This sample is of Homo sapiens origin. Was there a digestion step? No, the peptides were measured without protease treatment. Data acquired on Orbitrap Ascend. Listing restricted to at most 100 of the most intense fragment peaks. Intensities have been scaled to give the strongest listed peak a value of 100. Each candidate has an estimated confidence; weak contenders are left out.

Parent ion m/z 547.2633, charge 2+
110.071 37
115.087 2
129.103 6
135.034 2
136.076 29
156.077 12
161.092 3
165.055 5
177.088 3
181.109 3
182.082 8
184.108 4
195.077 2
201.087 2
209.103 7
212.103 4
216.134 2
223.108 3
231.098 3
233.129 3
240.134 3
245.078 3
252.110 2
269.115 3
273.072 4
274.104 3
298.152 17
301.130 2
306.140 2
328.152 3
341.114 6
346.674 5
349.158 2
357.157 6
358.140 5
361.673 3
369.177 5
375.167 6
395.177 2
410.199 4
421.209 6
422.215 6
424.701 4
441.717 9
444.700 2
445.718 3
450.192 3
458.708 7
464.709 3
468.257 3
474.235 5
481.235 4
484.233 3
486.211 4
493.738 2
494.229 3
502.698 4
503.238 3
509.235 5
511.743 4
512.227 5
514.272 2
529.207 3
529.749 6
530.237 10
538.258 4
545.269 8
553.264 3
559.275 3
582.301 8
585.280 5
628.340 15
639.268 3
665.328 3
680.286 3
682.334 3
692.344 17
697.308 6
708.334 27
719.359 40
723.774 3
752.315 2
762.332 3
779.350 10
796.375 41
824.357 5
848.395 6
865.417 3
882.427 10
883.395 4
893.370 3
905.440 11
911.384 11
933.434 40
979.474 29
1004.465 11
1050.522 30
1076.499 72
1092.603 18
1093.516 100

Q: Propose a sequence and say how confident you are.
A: NPYHNAVHAA
P(correct): 99%
Alternatives: none

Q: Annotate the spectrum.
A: 161.092 = y(2)+; 298.152 = y(3)+; 468.257 = y(5)+; 582.301 = y(6)+; 719.359 = y(7)+; 882.427 = y(8)+; 441.717 = y(8)++; 979.474 = y(9)+; 212.103 = b(2)+; 375.167 = b(3)+; 512.227 = b(4)+; 697.308 = b(6)+; 349.158 = b(6)++; 796.375 = b(7)+; 933.434 = b(8)+; 1004.465 = b(9)+; 195.077 = b(2)-NH3+; 357.157 = b(3)-H2O+; 358.140 = b(3)-NH3+; 680.286 = b(6)-NH3+; 779.350 = b(7)-NH3+; 458.708 = b(8)-NH3++; 493.738 = b(9)-H2O++; 494.229 = b(9)-NH3++; 184.108 = a(2)+; 484.233 = a(4)+; 905.440 = a(8)+; 538.258 = p-H2O++; 1093.516 = p+; 422.215 = int(HNAV); 486.211 = int(YHNA); 682.334 = int(PYHNAV); 110.071 = imm. H; 136.076 = imm. Y

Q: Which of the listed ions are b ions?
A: b2, b3, b4, b6, b7, b8 and b9.

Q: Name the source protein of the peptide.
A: High affinity 3',5'-cyclic-AMP phosphodiesterase 7A (PDE7A, Q13946), residues 209 to 218 (shared; other genes: 1).